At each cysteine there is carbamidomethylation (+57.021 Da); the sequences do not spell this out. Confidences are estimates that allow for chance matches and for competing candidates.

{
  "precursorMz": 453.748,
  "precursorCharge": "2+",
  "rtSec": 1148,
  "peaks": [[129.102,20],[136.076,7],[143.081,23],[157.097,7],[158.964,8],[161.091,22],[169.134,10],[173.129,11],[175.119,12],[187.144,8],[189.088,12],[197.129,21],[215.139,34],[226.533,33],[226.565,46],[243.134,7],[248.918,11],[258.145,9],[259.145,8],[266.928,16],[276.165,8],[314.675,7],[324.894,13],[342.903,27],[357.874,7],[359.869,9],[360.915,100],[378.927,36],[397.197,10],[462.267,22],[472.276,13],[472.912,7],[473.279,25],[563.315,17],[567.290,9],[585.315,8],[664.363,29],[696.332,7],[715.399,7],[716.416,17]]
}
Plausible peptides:
1. ELTTSVTR [high]
Modifications: none
Elemental formula: C37H67N11O15
Theoretical neutral mass: 905.4818 Da
Measured neutral mass: 905.481 Da
Order not fixed by the main ion series: E1-L2, S5-V6
Matched peaks:
175.119: y1
215.139: a2
243.134: b2
276.165: y2
462.267: y4
563.315: y5
664.363: y6

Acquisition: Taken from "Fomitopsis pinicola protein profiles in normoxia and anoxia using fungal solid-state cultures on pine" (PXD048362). The analysed material came from Fomitopsis pinicola. Cleavage enzyme: trypsin. The instrument in this experiment was Orbitrap Exploris 480.